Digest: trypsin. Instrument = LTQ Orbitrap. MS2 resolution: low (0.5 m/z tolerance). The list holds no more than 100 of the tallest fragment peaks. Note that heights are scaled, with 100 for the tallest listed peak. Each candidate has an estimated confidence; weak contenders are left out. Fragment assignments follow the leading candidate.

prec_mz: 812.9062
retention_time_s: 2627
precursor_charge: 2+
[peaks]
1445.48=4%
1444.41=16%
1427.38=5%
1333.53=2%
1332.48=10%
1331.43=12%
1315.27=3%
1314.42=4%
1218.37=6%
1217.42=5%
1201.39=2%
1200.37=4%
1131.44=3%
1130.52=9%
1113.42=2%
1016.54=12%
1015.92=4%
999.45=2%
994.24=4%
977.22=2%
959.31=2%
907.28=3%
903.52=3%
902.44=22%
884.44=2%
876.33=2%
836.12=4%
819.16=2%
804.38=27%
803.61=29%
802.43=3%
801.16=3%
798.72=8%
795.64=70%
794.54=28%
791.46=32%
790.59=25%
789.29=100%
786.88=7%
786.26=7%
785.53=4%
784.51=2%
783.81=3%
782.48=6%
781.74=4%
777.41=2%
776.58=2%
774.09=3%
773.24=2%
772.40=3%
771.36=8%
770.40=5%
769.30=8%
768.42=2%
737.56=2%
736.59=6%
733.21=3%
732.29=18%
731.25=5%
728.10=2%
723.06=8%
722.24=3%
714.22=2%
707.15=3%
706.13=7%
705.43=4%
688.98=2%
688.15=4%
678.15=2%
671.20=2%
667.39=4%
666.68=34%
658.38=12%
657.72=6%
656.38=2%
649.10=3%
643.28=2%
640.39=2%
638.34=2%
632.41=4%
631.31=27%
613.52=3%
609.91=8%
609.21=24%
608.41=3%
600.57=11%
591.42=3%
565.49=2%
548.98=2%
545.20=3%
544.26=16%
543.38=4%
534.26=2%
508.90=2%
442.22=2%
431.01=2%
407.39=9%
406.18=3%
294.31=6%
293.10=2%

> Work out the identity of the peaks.
294.31 y2, 407.39 y3, 544.26 y4, 631.31 y5, 732.29 y6, 789.29 y7, 902.44 y8, 1016.54 y9, 1130.52 y10, 1217.42 y11, 293.10 b2, 723.06 b6, 836.12 b7, 994.24 b9, 1218.37 b11, 1331.43 b12, 1444.41 b13, 771.36 y7-H2O, 706.13 b6-NH3, 1200.37 b11-H2O, 609.21 b5 or y11++, 666.68 y12++ or b12++, 803.61 precursor-H2O++, 545.20 y4 M+1, 632.41 y5 M+1, 707.15 b6-NH3 M+1, 733.21 y6 M+1, 903.52 y8 M+1, 1131.44 y10 M+1, 1445.48 b13 M+1

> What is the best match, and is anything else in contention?
YEDSNNLGTSHLLR[Label:13C(6)]
Assignment confidence: firm

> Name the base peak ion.
At m/z 789.29 the ion is y7, which denotes the last 7 residues (GTSHLLR), charge 1+.

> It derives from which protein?
Cytochrome b-c1 complex subunit 2, mitochondrial (Uqcrc2, Q9DB77), residues 71 to 84.

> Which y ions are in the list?
y2, y3, y4, y5, y6, y7, y8, y9, y10 and y11.